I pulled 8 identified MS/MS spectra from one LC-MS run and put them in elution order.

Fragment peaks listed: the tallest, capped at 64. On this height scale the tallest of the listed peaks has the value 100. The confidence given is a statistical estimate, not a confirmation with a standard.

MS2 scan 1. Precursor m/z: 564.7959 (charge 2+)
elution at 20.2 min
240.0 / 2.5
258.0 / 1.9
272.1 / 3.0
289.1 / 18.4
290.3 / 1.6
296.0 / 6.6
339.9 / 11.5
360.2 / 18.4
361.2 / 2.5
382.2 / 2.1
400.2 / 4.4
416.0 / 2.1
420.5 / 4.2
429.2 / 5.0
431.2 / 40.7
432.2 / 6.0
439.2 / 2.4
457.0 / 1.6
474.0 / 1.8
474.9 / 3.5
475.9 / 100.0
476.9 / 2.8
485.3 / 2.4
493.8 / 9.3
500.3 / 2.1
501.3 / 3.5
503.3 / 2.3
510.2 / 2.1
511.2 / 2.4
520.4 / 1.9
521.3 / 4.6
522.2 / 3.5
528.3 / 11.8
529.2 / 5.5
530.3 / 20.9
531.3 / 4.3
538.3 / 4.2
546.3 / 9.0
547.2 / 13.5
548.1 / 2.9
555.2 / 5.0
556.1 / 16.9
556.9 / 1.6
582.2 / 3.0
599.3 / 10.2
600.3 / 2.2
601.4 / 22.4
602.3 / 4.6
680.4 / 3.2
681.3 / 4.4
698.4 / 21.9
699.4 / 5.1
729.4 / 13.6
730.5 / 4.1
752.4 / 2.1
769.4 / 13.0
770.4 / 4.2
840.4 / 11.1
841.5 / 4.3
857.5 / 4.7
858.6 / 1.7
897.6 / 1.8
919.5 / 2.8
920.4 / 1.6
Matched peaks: 289.1 y3, 360.2 y4, 431.2 y5, 530.3 y6, 601.4 y7, 729.4 y8, 857.5 y9, 493.8 y10++, 400.2 b4, 528.3 b5, 599.3 b6, 698.4 b7, 769.4 b8, 840.4 b9, 382.2 b4-H2O, 510.2 b5-H2O, 511.2 b5-NH3, 582.2 b6-NH3, 680.4 b7-H2O, 681.3 b7-NH3, 752.4 b8-NH3, 500.3 a5, 556.1 parent-H2O++, 361.2 y4 isotope, 432.2 y5 isotope, 529.2 b5 isotope, 531.3 y6 isotope, 600.3 b6 isotope, 602.3 y7 isotope, 699.4 b7 isotope, 730.5 y8 isotope, 770.4 b8 isotope, 841.5 b9 isotope, 858.6 y9 isotope
Sequence: AAEQQAVAAGGR (99%)
Error: +7.9 ppm | From protein: Cell division protein FtsZ (ftsZ, A0A1E7YMY9) | Position in protein: 355-366 | Neutral mass: 1127.577 Da

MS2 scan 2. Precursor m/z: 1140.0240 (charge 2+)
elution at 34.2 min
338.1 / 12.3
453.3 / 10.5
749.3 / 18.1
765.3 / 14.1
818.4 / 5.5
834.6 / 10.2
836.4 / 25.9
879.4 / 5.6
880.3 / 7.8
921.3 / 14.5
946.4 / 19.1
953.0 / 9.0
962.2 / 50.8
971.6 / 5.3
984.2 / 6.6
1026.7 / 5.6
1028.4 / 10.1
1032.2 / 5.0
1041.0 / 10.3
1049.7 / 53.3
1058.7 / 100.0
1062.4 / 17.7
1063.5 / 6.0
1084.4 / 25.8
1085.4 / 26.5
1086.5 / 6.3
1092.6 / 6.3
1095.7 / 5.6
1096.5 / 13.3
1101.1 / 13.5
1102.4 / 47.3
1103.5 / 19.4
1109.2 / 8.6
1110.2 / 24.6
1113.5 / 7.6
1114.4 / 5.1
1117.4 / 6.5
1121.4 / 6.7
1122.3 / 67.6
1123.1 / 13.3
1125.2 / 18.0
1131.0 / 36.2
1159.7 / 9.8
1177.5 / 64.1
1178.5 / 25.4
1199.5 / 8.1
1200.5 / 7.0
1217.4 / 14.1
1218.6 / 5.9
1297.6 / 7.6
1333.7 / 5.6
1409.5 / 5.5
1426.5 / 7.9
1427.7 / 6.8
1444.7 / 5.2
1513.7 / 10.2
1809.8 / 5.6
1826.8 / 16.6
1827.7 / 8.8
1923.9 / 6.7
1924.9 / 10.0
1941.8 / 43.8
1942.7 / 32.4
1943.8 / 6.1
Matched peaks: 338.1 y2, 453.3 y3, 946.4 y8, 1102.4 y9, 1217.4 y10, 834.6 y14++, 962.2 y17++, 749.3 b7, 836.4 b8, 1062.4 b10, 1177.5 b11, 1333.7 b12, 1826.8 b17, 1941.8 b18, 971.6 b18++, 1049.7 b19++, 1084.4 y9-H2O, 1085.4 y9-NH3, 1199.5 y10-H2O, 1426.5 y12-NH3, 953.0 y17-H2O++, 818.4 b8-H2O, 1809.8 b17-NH3, 1923.9 b18-H2O, 1131.0 parent-H2O++, 1063.5 b10 isotope, 1086.5 y9-NH3 isotope, 1103.5 y9 isotope, 1178.5 b11 isotope, 1427.7 y12-NH3 isotope, 1827.7 b17 isotope, 1942.7 b18 isotope
Sequence: VQEALAHSPEDRGYGSEDRY (99%)
Error: +3.7 ppm | From protein: Uncharacterized protein (BAE27_11745, A0A1E7YKJ9) | Position in protein: 274-293 | Neutral mass: 2278.033 Da

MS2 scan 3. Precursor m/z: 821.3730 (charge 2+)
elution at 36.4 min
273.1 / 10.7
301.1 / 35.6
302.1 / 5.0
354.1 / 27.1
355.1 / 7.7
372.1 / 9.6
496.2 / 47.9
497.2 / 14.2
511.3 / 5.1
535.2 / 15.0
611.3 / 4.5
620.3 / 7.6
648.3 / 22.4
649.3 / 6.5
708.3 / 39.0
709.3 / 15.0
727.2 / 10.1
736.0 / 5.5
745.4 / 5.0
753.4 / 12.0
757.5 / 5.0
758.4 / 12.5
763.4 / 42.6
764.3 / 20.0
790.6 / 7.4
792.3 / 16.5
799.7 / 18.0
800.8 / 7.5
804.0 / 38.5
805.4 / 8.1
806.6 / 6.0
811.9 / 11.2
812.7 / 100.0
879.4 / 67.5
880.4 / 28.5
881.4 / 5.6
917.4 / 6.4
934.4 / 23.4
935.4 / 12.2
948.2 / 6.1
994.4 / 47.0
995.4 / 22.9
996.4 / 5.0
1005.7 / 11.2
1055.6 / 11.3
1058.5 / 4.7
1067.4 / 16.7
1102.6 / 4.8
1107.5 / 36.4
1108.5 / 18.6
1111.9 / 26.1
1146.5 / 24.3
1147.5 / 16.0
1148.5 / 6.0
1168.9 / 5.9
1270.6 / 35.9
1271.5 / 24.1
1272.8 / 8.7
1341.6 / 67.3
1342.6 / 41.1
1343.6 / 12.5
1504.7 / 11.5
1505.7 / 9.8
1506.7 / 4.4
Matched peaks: 496.2 y4, 611.3 y5, 708.3 y6, 879.4 y8, 994.4 y9, 1107.5 y10, 1270.6 y11, 1341.6 y12, 1504.7 y13, 301.1 b2, 372.1 b3, 535.2 b4, 648.3 b5, 763.4 b6, 934.4 b8, 1146.5 b10, 805.4 y7-NH3, 354.1 b3-H2O, 745.4 b6-H2O, 917.4 b8-NH3, 273.1 a2, 620.3 a5, 792.3 a7, 812.7 parent-H2O++, 497.2 y4 isotope, 649.3 b5 isotope, 709.3 y6 isotope, 764.3 b6 isotope, 880.4 y8 isotope, 935.4 b8 isotope, 995.4 y9 isotope, 1108.5 y10 isotope, 1147.5 b10 isotope, 1271.5 y11 isotope, 1342.6 y12 isotope, 1505.7 y13 isotope
Sequence: HYAYLDGNPDGTYR (99%)
Error: +5.8 ppm | From protein: Lipid/polyisoprenoid-binding YceI-like domain-containing protein (BAE27_12150, A0A1E7YTI2) | Position in protein: 28-41 | Neutral mass: 1640.731 Da

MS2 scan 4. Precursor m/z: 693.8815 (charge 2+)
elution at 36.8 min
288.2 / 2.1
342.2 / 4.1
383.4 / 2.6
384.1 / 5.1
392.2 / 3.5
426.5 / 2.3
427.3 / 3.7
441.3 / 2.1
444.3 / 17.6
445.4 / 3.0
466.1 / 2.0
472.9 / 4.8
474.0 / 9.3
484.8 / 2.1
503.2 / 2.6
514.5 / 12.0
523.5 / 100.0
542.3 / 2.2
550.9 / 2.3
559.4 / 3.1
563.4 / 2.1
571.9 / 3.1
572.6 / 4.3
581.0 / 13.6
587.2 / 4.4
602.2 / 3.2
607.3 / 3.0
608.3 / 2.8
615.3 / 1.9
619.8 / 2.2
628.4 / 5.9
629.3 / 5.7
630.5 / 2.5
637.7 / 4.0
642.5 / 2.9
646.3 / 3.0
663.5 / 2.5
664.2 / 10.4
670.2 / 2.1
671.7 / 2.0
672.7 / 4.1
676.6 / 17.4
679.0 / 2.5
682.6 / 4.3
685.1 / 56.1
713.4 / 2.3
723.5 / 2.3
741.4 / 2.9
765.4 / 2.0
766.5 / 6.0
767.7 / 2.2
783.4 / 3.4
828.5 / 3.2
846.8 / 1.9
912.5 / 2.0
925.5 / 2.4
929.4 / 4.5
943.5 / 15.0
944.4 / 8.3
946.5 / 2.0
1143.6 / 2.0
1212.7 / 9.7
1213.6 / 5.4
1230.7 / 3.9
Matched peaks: 444.3 y3, 559.4 y4, 646.3 y5, 783.4 y6, 392.2 y6++, 946.5 y7, 474.0 y7++, 523.5 y8++, 581.0 y9++, 342.2 b3, 441.3 b4, 741.4 b6, 828.5 b7, 943.5 b8, 1212.7 b10, 427.3 y3-NH3, 542.3 y4-NH3, 765.4 y6-H2O, 766.5 y6-NH3, 929.4 y7-NH3, 514.5 y8-H2O++, 1143.6 y9-NH3, 723.5 b6-H2O, 925.5 b8-H2O, 713.4 a6, 685.1 parent-H2O++, 445.4 y3 isotope, 944.4 b8 isotope, 1213.6 b10 isotope
Sequence: IIDVYHSDLRR (99%)
Error: +5.0 ppm | Neutral mass: 1385.748 Da

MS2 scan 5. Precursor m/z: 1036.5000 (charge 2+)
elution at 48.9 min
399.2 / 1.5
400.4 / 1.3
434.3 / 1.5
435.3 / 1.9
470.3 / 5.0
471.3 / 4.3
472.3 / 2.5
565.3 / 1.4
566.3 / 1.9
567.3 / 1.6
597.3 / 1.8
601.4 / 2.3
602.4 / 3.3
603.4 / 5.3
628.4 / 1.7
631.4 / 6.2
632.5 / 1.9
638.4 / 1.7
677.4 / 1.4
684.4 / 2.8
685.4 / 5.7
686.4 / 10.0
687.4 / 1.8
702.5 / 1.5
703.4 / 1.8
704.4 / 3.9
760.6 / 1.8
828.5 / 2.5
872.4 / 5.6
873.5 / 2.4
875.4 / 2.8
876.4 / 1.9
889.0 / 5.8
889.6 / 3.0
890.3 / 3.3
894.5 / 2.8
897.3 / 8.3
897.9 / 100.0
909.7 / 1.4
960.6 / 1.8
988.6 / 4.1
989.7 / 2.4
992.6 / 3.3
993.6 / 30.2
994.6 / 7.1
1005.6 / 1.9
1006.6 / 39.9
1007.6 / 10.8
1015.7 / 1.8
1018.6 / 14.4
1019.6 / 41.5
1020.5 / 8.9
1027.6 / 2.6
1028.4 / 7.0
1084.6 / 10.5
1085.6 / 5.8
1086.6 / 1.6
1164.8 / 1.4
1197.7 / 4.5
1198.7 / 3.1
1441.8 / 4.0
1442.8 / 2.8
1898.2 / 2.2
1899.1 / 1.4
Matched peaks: 631.4 y6, 1084.6 y10, 1197.7 y11, 897.9 y15++, 875.4 b6, 988.6 b7, 1441.8 b11, 1027.6 parent-H2O++, 632.5 y6 isotope, 876.4 b6 isotope, 989.7 b7 isotope, 1198.7 y11 isotope, 1442.8 b11 isotope
Sequence: YDYYNRLPNLEAAGQER (90%)
Error: +4.6 ppm | Neutral mass: 2070.985 Da

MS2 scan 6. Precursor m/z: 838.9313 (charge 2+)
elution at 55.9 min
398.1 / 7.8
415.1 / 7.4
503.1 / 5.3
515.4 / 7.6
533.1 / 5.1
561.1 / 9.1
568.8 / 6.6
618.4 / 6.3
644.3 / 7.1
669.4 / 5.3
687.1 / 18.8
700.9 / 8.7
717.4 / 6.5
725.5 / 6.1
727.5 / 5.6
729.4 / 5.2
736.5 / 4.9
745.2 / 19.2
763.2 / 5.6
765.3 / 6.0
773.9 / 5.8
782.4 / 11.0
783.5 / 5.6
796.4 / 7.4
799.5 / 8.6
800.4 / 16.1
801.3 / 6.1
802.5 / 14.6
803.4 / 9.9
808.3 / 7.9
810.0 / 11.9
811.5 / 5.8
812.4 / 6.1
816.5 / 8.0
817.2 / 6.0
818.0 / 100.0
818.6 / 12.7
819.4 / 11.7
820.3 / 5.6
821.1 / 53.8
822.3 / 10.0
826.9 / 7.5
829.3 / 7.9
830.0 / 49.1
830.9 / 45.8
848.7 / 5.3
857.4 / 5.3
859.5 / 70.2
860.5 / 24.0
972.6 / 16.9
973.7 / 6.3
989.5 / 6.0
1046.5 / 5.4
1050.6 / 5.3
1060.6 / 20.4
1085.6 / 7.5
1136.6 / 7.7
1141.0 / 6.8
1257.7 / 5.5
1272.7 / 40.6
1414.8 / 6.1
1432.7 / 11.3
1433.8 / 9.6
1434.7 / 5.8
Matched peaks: 515.4 y4, 644.3 y5, 802.5 y7, 859.5 y8, 972.6 y9, 1085.6 y10, 1257.7 y12, 818.6 b9, 727.5 y6-H2O, 1414.8 y14-NH3, 800.4 b9-H2O, 857.4 b10-H2O, 745.2 y6 or y15++, 830.0 parent-H2O++, 801.3 b9-H2O isotope, 860.5 y8 isotope, 973.7 y9 isotope
Sequence: TSGSSGDLLGGTENLLR (99%)
Error: +6.2 ppm | From protein: Chemotaxis protein CheZ (BAE27_04870, A0A1E7YP56) | Position in protein: 2-18 | Neutral mass: 1675.848 Da

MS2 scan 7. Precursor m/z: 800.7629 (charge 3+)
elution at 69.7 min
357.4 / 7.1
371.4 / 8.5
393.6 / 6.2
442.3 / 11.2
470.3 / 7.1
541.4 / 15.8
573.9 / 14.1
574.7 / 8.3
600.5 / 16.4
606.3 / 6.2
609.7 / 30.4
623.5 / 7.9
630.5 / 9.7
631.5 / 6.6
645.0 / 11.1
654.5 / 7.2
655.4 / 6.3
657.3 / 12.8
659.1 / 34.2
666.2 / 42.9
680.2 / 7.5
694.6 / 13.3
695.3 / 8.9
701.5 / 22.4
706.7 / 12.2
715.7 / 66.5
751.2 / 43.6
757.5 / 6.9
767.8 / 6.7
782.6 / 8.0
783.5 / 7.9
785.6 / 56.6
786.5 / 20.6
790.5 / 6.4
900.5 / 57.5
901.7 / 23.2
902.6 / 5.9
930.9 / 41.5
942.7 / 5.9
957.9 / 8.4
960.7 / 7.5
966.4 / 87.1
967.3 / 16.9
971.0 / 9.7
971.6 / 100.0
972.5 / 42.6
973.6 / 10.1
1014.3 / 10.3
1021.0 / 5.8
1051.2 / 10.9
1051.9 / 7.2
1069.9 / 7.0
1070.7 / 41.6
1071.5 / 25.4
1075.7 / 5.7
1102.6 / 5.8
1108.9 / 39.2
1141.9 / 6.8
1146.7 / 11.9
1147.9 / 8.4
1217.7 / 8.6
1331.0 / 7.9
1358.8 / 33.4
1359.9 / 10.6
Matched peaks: 785.6 y7, 900.5 y8, 971.6 y9, 1070.7 y10, 930.9 y17++, 966.4 y18++, 1051.2 y20++, 701.5 y20+++, 1108.9 y21++, 470.3 b5, 541.4 b6, 1146.7 b11, 573.9 b11++, 630.5 b12++, 1331.0 b13, 666.2 b13++, 715.7 b14++, 751.2 b15++, 706.7 b14-H2O++, 786.5 y7 isotope, 901.7 y8 isotope, 972.5 y9 isotope, 1071.5 y10 isotope
Sequence: IADGIAPEHLELAVADPEALLDK (99%)
Error: +3.5 ppm | From protein: Histidinol dehydrogenase (hisD, A0A1E7YM99) | Position in protein: 320-342 | Neutral mass: 2399.267 Da

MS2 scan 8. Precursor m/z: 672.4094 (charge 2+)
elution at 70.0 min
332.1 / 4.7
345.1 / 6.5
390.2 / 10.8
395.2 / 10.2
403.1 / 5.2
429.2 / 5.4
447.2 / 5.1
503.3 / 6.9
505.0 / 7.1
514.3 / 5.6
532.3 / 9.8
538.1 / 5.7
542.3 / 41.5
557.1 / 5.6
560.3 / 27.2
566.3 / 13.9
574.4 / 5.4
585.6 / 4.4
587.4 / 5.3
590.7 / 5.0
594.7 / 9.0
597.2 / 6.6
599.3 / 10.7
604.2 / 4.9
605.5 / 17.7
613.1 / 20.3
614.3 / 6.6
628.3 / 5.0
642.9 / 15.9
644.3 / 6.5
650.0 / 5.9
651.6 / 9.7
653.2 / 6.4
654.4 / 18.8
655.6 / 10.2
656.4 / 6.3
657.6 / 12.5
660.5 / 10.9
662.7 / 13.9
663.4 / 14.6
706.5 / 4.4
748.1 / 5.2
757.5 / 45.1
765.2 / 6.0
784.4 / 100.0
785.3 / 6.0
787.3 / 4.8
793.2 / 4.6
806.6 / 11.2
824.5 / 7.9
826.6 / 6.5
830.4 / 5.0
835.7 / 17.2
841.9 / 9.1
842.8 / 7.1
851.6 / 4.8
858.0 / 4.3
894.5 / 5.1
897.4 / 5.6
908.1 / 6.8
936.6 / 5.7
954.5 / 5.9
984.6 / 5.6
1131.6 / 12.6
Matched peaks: 390.2 y3, 503.3 y4, 574.4 y5, 784.4 y7, 984.6 y9, 1131.6 y10, 566.3 y10++, 447.2 b4, 560.3 b5, 954.5 b9, 429.2 b4-H2O, 542.3 b5-H2O, 936.6 b9-H2O, 532.3 a5, 663.4 parent-H2O++, 785.3 y7 isotope
Sequence: VIFSLPLALSQR (99%)
Error: +5.2 ppm | From protein: 4-hydroxy-3-methylbut-2-enyl diphosphate reductase (ispH, A0A1E7YIW7) | Position in protein: 298-309 | Neutral mass: 1342.804 Da

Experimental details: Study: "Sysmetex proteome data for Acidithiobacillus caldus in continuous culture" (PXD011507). The biological material was derived from Acidithiobacillus caldus. Reference proteome of the acidophilic sulfur-oxidising bacterium Acidithiobacillus caldus grown axenically in continuous culture, part of a biomining project studying planktonic and biofilm cells of single and mixed acidophile cultures on chalcopyrite. Sample conditions: strain: DSM 8584; genome: GCF_000175575.2; setting: axenic continuous culture, 38 °C; medium: Mackintosh basal salt medium with 5 mM potassium tetrathionate, pH 2.0. Enzymatic digestion was performed using trypsin. Fragment spectra were generated by CID and measured on LTQ Orbitrap Elite. MS2 resolution: low (0.5 m/z tolerance).